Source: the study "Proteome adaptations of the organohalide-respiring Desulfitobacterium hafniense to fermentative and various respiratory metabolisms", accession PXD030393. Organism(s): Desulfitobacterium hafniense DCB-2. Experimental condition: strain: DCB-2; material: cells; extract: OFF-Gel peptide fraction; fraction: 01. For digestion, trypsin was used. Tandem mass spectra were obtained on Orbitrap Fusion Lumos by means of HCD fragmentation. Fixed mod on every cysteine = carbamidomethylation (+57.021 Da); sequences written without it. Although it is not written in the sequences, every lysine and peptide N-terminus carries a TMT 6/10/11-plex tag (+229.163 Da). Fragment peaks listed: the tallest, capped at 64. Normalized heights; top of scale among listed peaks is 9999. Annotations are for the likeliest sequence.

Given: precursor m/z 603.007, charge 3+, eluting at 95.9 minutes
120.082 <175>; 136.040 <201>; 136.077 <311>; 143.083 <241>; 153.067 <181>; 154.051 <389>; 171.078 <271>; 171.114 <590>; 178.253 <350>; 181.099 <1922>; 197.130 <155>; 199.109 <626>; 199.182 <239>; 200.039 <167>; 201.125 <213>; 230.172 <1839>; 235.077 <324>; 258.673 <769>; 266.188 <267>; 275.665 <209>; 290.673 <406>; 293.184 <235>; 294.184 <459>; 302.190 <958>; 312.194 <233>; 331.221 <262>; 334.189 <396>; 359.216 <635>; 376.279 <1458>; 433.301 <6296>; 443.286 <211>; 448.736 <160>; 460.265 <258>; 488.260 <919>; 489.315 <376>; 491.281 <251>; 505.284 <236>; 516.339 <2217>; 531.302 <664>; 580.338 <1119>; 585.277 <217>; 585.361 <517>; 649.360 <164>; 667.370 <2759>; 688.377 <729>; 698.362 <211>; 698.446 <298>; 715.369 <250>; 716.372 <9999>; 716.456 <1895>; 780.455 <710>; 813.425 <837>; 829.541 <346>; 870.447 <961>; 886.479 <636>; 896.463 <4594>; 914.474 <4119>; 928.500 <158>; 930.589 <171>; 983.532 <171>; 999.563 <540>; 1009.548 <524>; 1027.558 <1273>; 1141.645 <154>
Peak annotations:
376.28 → y1
433.30 → y2
580.34 → y3
290.67 → y3²⁺
667.37 → y4
334.19 → y4²⁺
780.46 → y5
359.22 → b1
488.26 → b2
716.37 → b4
813.43 → b5
914.47 → b6
1027.56 → b7
516.34 → y3-CH4SO
258.67 → y3-CH4SO²⁺
649.36 → y4-H2O
302.19 → y4-CH4SO²⁺
716.46 → y5-CH4SO
829.54 → y6-CH4SO
930.59 → y7-CH4SO
585.28 → b3-H2O
698.36 → b4-H2O
896.46 → b6-H2O
1009.55 → b7-H2O
331.22 → a1
460.27 → a2
688.38 → a4
886.48 → a6
999.56 → a7
171.11 → int PT-CO
181.10 → int PT-H2O
199.11 → int PT
201.13 → int LS
235.08 → int SM[+15.9949]
294.18 → int IPT-H2O
312.19 → int IPT
230.17 → whole tag
Call: EEDIPTLLSM[+15.9949]GK
Confidence in the match: 0.99
Next best: none in contention
PTMs: oxidation on M10
Molecular formula: C73[13C]8H137N15[15N]2O26S
Calculated mass: 1805.9850 Da
Explained intensity: 87%
Bond coverage: 10 of 11
From protein: Molybdopterin molybdenumtransferase (Dhaf_2761, B8FWH4)
Position in protein: 39-50
Protein's organism: Desulfitobacterium hafniense
Stretches of unproven order: D3-I4